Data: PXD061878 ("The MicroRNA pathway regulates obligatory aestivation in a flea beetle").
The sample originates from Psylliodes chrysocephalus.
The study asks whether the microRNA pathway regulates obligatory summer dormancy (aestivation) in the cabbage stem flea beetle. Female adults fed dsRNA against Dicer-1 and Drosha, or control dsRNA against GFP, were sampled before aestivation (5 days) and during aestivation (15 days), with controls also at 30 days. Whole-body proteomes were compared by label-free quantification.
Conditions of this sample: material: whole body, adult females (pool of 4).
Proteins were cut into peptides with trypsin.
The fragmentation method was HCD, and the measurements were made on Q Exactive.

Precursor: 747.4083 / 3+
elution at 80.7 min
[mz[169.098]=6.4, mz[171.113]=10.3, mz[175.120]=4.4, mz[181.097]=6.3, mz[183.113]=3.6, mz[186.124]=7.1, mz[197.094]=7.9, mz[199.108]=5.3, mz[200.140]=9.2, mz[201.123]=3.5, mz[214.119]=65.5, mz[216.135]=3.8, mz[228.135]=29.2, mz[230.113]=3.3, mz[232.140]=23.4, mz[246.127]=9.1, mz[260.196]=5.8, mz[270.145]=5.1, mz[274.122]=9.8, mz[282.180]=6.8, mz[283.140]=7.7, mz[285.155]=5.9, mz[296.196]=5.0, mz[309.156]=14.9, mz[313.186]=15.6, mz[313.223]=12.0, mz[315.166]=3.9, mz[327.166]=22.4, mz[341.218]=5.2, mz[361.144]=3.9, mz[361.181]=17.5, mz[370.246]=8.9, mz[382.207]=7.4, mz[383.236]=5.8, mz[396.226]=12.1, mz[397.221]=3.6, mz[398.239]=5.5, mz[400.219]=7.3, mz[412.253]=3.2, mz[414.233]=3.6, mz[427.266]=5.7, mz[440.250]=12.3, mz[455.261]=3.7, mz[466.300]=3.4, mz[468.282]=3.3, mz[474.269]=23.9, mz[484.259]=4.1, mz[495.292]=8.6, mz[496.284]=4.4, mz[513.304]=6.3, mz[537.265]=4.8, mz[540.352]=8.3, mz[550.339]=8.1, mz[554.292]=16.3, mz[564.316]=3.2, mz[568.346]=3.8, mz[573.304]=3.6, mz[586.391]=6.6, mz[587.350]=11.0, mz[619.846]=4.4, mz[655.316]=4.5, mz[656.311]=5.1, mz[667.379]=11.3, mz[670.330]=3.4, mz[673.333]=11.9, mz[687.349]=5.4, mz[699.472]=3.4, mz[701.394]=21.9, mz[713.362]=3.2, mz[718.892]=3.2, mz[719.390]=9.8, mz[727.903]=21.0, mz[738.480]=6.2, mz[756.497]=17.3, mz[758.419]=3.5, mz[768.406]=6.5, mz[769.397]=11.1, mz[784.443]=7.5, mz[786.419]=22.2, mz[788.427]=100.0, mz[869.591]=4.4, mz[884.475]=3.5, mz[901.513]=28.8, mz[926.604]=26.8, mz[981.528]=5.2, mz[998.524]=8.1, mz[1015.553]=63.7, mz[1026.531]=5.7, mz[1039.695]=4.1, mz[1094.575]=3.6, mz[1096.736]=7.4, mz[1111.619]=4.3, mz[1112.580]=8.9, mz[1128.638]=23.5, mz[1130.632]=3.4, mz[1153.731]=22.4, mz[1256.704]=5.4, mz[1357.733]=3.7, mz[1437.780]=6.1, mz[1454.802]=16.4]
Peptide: VNVSLC[Carbamidomethyl]LPTQINISNLIEGR
Match probability: 99%
Alternative assignments: n/a
Calculated mass: 2239.1995 Da; Explained intensity: 75%; Backbone bonds with an ion: 18 of 19; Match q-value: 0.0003; Organism: Psylliodes chrysocephalus; Neutral mass: 2239.203 Da
Ions assigned:
mz,ion
171.113,int(PT-28)
175.120,y1
181.097,y3^2
183.113,int(SL-18)
186.124,a2
197.094,b2-17
199.108,int(PT)
200.140,int(IN-28)
201.123,int(SL)
214.119,b2
228.135,int(IN)
230.113,int(TQ)
232.140,y2
246.127,int(LC[Carbamidomethyl]-28)
274.122,int(LC[Carbamidomethyl])
309.156,int(PTQ-18)
313.186,b3
315.166,int(NIS)
327.166,int(PTQ)
341.218,int(INI)
361.181,y3
382.207,b4-18
400.219,b4
414.233,int(NVSL)
440.250,int(LPTQ)
474.269,y4
484.259,int(LC[Carbamidomethyl]LP)
495.292,b5-18
496.284,b5-17
513.304,b5
554.292,int(PTQIN)
587.350,y5
619.846,y11-18^2
655.316,b6-18
656.311,b6-17
667.379,int(PTQINI)
673.333,b6
701.394,y6
718.892,y13-18^2
719.390,y13-17^2
727.903,y13^2
758.419,a7
768.406,b7-18
769.397,b7-17
784.443,y14^2
786.419,b7
788.427,y7
884.475,y8-17
901.513,y8
998.524,y9-17
1015.553,y9
1094.575,b10-18
1111.619,y10-17
1112.580,b10
1128.638,y10
1256.704,y11
1357.733,y12
1437.780,y13-17
1454.802,y13